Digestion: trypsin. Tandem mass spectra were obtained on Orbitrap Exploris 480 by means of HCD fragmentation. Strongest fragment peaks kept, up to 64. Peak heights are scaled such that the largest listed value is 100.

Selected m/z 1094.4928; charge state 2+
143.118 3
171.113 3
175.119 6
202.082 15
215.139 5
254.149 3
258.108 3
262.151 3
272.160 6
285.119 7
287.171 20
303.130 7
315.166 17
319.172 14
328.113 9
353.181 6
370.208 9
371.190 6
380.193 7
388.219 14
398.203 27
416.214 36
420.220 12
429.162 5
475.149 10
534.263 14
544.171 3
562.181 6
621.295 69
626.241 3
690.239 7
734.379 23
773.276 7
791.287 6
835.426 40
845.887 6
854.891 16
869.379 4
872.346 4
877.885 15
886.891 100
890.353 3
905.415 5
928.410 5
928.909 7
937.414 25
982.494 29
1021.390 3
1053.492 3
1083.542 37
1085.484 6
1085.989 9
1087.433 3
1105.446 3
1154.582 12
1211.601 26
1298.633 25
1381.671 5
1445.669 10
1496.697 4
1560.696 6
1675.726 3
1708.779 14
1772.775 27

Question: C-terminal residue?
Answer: R = arginine.

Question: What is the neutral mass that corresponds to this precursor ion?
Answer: The calculation (m/z − 1.00728) × 2 returns 2186.971 Da.

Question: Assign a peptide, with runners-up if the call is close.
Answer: {"SGGLTPDDM[+15.9949]SGATFTISNTGSR": "secure, 99%"}

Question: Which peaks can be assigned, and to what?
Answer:
| m/z | ion |
|---|---|
| 143.118 | int. GL-CO |
| 171.113 | int. GL |
| 175.119 | y1+ |
| 202.082 | b3+ |
| 215.139 | int. LT |
| 254.149 | int. GLT-H2O |
| 262.151 | y2+ |
| 272.160 | int. GLT |
| 285.119 | int. SNT-H2O |
| 287.171 | a4+ |
| 303.130 | int. SNT |
| 315.166 | b4+ |
| 319.172 | y3+ |
| 328.113 | int. PDD |
| 388.219 | a5+ |
| 398.203 | b5-H2O+ |
| 416.214 | b5+ |
| 420.220 | y4+ |
| 429.162 | int. TPDD |
| 475.149 | int. PDDM[+15.9949] |
| 534.263 | y5+ |
| 562.181 | int. PDDM[+15.9949]S |
| 621.295 | y6+ |
| 734.379 | y7+ |
| 835.426 | y8+ |
| 854.891 | y17-CH4SO++ |
| 872.346 | b9-H2O+ |
| 877.885 | y17-H2O++ |
| 886.891 | y17++ |
| 890.353 | b9+ |
| 905.415 | y18-CH4SO++ |
| 928.410 | y18-H2O++ |
| 928.909 | y18-NH3++ |
| 937.414 | y18++ |
| 982.494 | y9+ |
| 1083.542 | y10+ |
| 1085.484 | prec-H2O++ |
| 1085.989 | prec-NH3++ |
| 1087.433 | b12-H2O+ |
| 1105.446 | b12+ |
| 1154.582 | y11+ |
| 1211.601 | y12+ |
| 1298.633 | y13+ |
| 1381.671 | y14-CH4SO+ |
| 1445.669 | y14+ |
| 1496.697 | y15-CH4SO+ |
| 1560.696 | y15+ |
| 1675.726 | y16+ |
| 1708.779 | y17-CH4SO+ |
| 1772.775 | y17+ |

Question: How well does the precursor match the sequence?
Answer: That is an error of -1.8 ppm, since the calculated m/z is 1094.4948.

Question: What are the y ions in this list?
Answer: y1, y2, y3, y4, y5, y6, y7, y8, y9, y10, y11, y12, y13, y14, y15, y16, y17 and y18.